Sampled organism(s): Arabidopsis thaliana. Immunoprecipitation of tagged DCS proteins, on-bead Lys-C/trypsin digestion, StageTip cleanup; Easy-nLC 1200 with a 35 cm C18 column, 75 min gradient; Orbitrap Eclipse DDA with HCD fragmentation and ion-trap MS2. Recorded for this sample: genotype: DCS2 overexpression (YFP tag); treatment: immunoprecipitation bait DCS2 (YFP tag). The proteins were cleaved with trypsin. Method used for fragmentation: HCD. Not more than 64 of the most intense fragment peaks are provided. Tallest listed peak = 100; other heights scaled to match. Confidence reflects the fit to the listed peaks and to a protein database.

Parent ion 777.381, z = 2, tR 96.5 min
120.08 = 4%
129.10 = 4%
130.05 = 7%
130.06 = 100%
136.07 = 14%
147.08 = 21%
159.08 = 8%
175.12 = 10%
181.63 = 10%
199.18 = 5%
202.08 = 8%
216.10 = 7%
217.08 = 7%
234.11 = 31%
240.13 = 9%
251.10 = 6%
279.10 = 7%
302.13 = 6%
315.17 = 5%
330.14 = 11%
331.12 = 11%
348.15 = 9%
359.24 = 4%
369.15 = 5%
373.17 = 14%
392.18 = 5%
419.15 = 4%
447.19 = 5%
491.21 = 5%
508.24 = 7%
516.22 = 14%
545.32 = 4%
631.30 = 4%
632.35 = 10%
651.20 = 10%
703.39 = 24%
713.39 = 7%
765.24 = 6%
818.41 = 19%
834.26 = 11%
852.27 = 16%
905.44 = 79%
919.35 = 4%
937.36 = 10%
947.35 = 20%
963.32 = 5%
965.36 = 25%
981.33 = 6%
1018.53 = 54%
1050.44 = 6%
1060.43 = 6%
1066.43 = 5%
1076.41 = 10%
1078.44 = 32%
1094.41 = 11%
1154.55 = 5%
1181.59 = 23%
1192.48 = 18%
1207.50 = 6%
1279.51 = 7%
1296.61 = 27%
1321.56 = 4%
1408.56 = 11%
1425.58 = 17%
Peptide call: ASVDYLSDASWLAR
Probability: 99%
Formula: C69H104N18O23 | Theoretical neutral mass: 1552.7522 Da | Bonds covered: 11 of 13 | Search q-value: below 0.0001 | Neutral mass: 1552.747 Da | Stretches of unproven order: A1-S2, L12-A13
Peak assignments: 905.44 y8, 1018.53 y9, 1296.61 y11, 703.39 y6, 1181.59 y10, 818.41 y7, 373.17 b4, 136.07 Y immonium, 175.12 y1, 632.35 y5, 240.13 b3-H2O, 159.08 b2, 302.13 internal-SVD, 392.18 internal-DYL, 359.24 y3, 545.32 y4, 631.30 b6-H2O